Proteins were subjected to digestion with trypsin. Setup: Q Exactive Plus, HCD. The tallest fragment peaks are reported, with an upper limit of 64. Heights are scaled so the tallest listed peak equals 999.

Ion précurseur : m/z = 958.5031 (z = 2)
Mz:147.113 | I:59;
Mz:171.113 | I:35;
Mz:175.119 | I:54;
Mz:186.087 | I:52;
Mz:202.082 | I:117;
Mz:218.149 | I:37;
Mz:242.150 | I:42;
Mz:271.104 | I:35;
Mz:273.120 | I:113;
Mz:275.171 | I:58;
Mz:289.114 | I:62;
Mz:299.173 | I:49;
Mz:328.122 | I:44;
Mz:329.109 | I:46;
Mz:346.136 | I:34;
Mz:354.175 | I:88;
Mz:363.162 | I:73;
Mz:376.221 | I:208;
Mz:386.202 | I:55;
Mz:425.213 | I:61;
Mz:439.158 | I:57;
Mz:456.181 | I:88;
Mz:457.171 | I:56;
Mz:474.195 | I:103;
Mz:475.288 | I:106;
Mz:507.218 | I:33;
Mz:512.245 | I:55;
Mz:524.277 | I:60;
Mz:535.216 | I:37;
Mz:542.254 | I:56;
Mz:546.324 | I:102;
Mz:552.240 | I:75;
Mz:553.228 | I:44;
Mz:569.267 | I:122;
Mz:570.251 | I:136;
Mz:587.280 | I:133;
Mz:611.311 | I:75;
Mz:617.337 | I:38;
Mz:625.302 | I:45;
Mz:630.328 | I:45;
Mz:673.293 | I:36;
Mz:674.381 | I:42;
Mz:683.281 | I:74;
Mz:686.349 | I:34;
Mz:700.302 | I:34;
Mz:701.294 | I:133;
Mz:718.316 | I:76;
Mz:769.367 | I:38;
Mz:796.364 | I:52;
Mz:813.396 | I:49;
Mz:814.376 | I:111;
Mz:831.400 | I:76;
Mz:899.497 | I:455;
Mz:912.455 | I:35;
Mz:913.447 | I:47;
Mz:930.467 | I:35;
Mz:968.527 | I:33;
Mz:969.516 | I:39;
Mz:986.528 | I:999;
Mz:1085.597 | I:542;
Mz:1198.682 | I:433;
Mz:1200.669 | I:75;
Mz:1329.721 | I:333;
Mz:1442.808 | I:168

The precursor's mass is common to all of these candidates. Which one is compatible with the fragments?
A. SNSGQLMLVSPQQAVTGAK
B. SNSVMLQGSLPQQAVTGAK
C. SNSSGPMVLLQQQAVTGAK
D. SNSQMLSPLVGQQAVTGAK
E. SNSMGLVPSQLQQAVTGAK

A, peptide SNSGQLMLVSPQQAVTGAK. Matching the b and y ions to the spectrum gives 21 for A, 10 for B, 9 for C, 9 for D and 9 for E.

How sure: 0.99
Ion assignments:
147.113 → y1
218.149 → y2
275.171 → y3
376.221 → y4
475.288 → y5
546.324 → y6
674.381 → y7
899.497 → y9
986.528 → y10
1085.597 → y11
1198.682 → y12
1329.721 → y13
1442.808 → y14
202.082 → b2
289.114 → b3
346.136 → b4
474.195 → b5
587.280 → b6
718.316 → b7
831.400 → b8
930.467 → b9
968.527 → y10-18
271.104 → b3-18
328.122 → b4-18
329.109 → b4-17
456.181 → b5-18
457.171 → b5-17
569.267 → b6-18
570.251 → b6-17
700.302 → b7-18
701.294 → b7-17
813.396 → b8-18
814.376 → b8-17
912.455 → b9-18
913.447 → b9-17
171.113 → internal AV
186.087 → internal GQ
242.150 → internal QL
273.120 → internal SGQ
299.173 → internal GQL
354.175 → internal PQQ
386.202 → internal SGQL
425.213 → internal PQQA